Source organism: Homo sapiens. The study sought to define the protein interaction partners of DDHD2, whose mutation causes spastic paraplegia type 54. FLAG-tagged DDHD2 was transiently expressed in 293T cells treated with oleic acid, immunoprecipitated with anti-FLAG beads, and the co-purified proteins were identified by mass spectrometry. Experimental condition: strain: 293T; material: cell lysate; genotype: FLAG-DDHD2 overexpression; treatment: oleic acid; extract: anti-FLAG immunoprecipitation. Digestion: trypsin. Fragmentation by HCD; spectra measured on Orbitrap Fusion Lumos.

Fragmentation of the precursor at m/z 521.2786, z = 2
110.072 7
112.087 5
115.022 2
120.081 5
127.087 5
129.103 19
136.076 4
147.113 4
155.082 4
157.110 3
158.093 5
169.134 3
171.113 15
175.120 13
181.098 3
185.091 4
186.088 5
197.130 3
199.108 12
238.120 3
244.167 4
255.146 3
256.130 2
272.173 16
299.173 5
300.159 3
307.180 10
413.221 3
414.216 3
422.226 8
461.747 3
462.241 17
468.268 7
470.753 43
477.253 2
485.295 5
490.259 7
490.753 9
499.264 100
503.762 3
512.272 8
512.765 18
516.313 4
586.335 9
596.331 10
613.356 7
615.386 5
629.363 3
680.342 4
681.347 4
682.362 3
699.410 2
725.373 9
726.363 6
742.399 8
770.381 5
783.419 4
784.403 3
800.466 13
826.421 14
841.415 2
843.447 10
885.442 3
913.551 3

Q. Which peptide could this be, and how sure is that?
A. TPTEQGRPR (prob. 0.99)

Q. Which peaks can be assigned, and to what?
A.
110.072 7 unknown
112.087 5 immonium R-NH3
115.022 2 unknown
120.081 5 unknown
127.087 5 unknown
129.103 19 unknown
136.076 4 unknown
147.113 4 unknown
155.082 4 unknown
157.110 3 y1-H2O
158.093 5 y1-NH3
169.134 3 unknown
171.113 15 a2
175.120 13 y1
181.098 3 b2-H2O
185.091 4 unknown
186.088 5 internal QG
197.130 3 unknown
199.108 12 b2
238.120 3 unknown
244.167 4 unknown
255.146 3 y2-NH3
256.130 2 unknown
272.173 16 y2
299.173 5 unknown
300.159 3 b3
307.180 10 y5²⁺
413.221 3 y7-H2O²⁺
414.216 3 unknown
422.226 8 y7²⁺
461.747 3 y8-H2O²⁺
462.241 17 y8-NH3²⁺
468.268 7 y4-NH3
470.753 43 y8²⁺
477.253 2 unknown
485.295 5 y4
490.259 7 unknown
490.753 9 unknown
499.264 100 unknown
503.762 3 unknown
512.272 8 prec-H2O²⁺
512.765 18 prec-NH3²⁺
516.313 4 unknown
586.335 9 unknown
596.331 10 y5-NH3
613.356 7 y5
615.386 5 unknown
629.363 3 unknown
680.342 4 unknown
681.347 4 unknown
682.362 3 unknown
699.410 2 unknown
725.373 9 y6-NH3
726.363 6 unknown
742.399 8 y6
770.381 5 b7
783.419 4 unknown
784.403 3 unknown
800.466 13 unknown
826.421 14 y7-NH3
841.415 2 unknown
843.447 10 y7
885.442 3 unknown
913.551 3 unknown

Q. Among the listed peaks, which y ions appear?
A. y1, y2, y4, y5, y6, y7 and y8.

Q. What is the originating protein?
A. Triacylglycerol hydrolase DDHD2 (DDHD2, O94830), residues 184 to 192.